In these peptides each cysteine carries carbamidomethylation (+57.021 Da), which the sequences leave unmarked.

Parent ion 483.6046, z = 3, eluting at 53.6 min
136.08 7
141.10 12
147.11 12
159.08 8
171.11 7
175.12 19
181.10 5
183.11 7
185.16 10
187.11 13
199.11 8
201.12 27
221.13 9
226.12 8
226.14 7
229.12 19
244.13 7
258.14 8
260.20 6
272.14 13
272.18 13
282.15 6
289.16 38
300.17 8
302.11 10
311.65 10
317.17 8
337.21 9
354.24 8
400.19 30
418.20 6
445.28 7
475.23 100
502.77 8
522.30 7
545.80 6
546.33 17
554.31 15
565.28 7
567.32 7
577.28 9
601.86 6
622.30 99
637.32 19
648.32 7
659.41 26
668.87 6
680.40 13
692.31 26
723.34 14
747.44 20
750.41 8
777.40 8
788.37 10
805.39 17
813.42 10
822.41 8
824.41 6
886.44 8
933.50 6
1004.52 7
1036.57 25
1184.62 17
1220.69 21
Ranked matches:
* IDLATGKIDDFIK (0.99)
Mods: none
Calculated monoisotopic mass: 1447.7922 Da
Error: -0.2 ppm
Explained intensity: 17%
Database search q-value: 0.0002
Observed mass: 1447.792 Da
Order not fixed by the main ion series: I1-D2, T5-K7, D10-F11
Peak identities: 147.11 y1; 260.20 y2; 522.30 y4; 637.32 y5; 750.41 y6; 1036.57 y9; 554.31 y10++; 1220.69 y11; 229.12 b2; 201.12 a2

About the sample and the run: organism=Candida albicans. The sample: strain: T0; genotype: wild type; material: cells; medium: YPD; time: exponential phase (OD 1.0-1.5). Enzyme used for proteolysis: trypsin. Instrument for these spectra: Q Exactive.